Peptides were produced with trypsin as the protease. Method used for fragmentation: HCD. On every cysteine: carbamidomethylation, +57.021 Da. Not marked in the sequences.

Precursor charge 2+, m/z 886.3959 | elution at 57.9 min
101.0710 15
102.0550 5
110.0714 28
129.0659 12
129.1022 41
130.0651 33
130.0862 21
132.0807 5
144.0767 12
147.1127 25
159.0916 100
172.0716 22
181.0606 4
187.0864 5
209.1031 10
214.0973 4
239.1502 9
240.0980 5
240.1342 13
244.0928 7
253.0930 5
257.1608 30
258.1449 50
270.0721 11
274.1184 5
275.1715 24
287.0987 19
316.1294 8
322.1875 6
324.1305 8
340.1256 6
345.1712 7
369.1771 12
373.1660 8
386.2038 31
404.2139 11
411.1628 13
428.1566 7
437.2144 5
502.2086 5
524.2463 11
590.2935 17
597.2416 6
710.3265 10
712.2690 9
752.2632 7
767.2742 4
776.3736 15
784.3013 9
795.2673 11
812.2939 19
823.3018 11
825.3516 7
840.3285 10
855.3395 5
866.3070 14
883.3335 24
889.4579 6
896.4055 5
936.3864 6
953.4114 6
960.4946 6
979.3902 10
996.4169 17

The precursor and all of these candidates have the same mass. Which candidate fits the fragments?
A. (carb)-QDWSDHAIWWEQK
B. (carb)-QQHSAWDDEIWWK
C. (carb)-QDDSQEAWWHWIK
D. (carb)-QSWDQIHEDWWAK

A
For the b and y ions, the match counts are 12 for A, 2 for B, 3 for C and 2 for D.

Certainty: near certain, 99%
Peak assignments:
* 101.0710 = Q immonium
* 102.0550 = E immonium
* 110.0714 = H immonium
* 129.1022 = y1-H2O
* 130.0862 = y1-NH3
* 144.0767 = a1
* 147.1127 = y1
* 159.0916 = W immonium
* 172.0716 = b1
* 209.1031 = internal HA
* 253.0930 = internal DH
* 257.1608 = y2-H2O
* 258.1449 = y2-NH3
* 270.0721 = b2-NH3
* 274.1184 = internal WS
* 275.1715 = y2
* 287.0987 = b2
* 316.1294 = internal WE
* 322.1875 = internal HAI
* 324.1305 = internal DHA
* 340.1256 = internal SDH
* 345.1712 = internal WW-CO
* 373.1660 = internal WW
* 386.2038 = y3-H2O
* 404.2139 = y3
* 411.1628 = internal SDHA
* 437.2144 = internal DHAI
* 502.2086 = internal WWE
* 590.2935 = y4
* 776.3736 = y5
* 784.3013 = a6
* 795.2673 = b6-NH3
* 812.2939 = b6
* 855.3395 = a7
* 866.3070 = b7-NH3
* 883.3335 = b7
* 889.4579 = y6
* 960.4946 = y7
* 979.3902 = b8-NH3
* 996.4169 = b8